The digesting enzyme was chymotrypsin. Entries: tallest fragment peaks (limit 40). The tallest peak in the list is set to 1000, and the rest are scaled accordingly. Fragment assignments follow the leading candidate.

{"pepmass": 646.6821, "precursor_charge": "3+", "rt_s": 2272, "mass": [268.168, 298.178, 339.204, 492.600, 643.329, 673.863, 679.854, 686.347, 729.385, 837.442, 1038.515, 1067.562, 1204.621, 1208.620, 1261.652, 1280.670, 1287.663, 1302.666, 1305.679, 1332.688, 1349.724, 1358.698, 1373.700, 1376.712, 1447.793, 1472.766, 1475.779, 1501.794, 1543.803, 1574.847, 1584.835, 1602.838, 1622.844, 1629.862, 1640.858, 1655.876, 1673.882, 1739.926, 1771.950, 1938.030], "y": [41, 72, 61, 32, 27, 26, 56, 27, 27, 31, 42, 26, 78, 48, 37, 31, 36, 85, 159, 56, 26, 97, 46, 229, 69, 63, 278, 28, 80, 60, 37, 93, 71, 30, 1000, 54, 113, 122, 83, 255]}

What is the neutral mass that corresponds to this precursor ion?
Multiplying (m/z − 1.00728) by 3 gives a neutral mass of 1937.024 Da.

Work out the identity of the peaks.
y11+ = 1302.666 | y12+ +A = 1373.700 | y13+ +V = 1472.766 | y14+ +A = 1543.803 | y15+ +P = 1640.858 | y16+ +V = 1739.926 | b3+ +TPV = 298.178 | b14+ = 1501.794 | b15+ +T = 1602.838 | b16+ +A = 1673.882 | b16++ = 837.442 | y15-H2O+ = 1622.844 | b13-H2O++ = 673.863 | b15-H2O+ = 1584.835 | b16-H2O+ = 1655.876 | a15+ = 1574.847 | parent+ = 1938.030 | int VPA = 268.168 | int PAVA = 339.204

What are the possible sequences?
TPVPAVAPSPRYQHTAVF
Estimated probability: 0.99
Next best: none

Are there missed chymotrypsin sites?
Count: 1. Location: after Y12.

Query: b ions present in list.
b3, b14, b15 and b16.